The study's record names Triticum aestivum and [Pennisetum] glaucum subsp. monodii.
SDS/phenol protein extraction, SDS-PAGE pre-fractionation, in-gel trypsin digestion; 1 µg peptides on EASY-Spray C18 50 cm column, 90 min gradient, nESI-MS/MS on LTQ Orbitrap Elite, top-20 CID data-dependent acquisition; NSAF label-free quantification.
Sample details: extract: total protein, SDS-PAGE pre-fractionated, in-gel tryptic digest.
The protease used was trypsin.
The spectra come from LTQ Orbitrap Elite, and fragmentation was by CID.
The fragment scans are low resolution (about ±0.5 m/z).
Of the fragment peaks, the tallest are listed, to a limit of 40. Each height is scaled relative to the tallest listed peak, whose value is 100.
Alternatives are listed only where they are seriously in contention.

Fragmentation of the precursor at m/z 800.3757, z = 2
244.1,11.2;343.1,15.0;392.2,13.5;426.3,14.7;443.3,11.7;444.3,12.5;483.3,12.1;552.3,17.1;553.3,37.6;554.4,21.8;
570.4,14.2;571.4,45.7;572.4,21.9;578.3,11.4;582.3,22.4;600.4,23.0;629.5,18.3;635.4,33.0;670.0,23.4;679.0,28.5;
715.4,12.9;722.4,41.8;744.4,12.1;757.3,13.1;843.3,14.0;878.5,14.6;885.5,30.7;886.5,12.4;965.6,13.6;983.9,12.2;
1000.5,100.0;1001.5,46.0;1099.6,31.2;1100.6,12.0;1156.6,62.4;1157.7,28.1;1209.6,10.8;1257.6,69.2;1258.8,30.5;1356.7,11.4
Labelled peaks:
| m/z | ion |
|---|---|
| 392.2 | y4 |
| 578.3 | y5 |
| 635.4 | y6 |
| 722.4 | y7 |
| 885.5 | y8 |
| 443.3 | y8(2+) |
| 1000.5 | y9 |
| 1099.6 | y10 |
| 1156.6 | y11 |
| 1257.6 | y12 |
| 629.5 | y12(2+) |
| 1356.7 | y13 |
| 679.0 | y13(2+) |
| 244.1 | b2 |
| 444.3 | b4 |
| 600.4 | b6 |
| 715.4 | b7 |
| 878.5 | b8 |
| 965.6 | b9 |
| 670.0 | y13-18(2+) |
| 426.3 | b4-18 |
| 483.3 | b5-18 |
| 582.3 | b6-18 |
| 886.5 | y8 iso1 |
| 1001.5 | y9 iso1 |
| 1100.6 | y10 iso1 |
| 1157.7 | y11 iso1 |
| 1258.8 | y12 iso1 |
Proposed peptide: GWVTGVDYSGWTSGK
Match confidence: 0.99
Other contenders: none found
Formula: C73H102N18O23 | Calculated monoisotopic mass: 1598.7365 Da | Precursor mass error: +0.2 ppm | Share of listed intensity explained: 76% | Cleavages seen: 10 of 14 | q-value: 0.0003 | Observed mass: 1598.737 Da | Order taken from the database: G1-W2, T12-K15